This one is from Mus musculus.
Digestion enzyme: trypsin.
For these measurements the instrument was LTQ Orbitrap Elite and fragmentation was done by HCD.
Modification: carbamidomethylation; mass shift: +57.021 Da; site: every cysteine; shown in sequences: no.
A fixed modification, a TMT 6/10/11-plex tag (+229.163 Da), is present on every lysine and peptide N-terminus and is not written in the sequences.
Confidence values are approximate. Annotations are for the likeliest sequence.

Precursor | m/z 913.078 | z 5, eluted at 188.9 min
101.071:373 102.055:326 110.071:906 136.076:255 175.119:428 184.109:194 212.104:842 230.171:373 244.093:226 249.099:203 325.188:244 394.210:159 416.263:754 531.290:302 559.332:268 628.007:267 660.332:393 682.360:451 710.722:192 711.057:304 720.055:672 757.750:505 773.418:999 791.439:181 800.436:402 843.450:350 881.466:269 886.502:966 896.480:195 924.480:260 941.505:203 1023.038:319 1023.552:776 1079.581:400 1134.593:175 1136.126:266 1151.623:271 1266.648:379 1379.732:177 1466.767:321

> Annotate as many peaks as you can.
- 101.071: immonium Q
- 102.055: immonium E
- 110.071: immonium H
- 136.076: immonium Y
- 175.119: y1
- 184.109: internal-PN-CO
- 212.104: internal-PN
- 230.171: cleaved tag
- 244.093: internal-EN
- 325.188: internal-PNL
- 416.263: y3
- 531.290: y4
- 559.332: b3
- 628.007: b12+++
- 660.332: y5
- 682.360: b13+++
- 720.055: b14+++
- 757.750: b15+++
- 773.418: y6
- 800.436: b16+++
- 843.450: b17+++
- 881.466: b18+++
- 886.502: y7
- 924.480: b19+++
- 941.505: b12++
- 1023.038: b13++
- 1023.552: y8
- 1079.581: b14++
- 1134.593: y9-NH3
- 1136.126: b15++
- 1151.623: y9
- 1266.648: y10
- 1379.732: y11
- 1466.767: y12

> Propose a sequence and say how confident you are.
ITDKSYIDRDSEYLLQENEPNLSLDQHLLEDLQR, almost certain, 99%

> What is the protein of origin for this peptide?
ATP-dependent DNA/RNA helicase DHX36 (Dhx36, Q8VHK9), residues 150 to 183.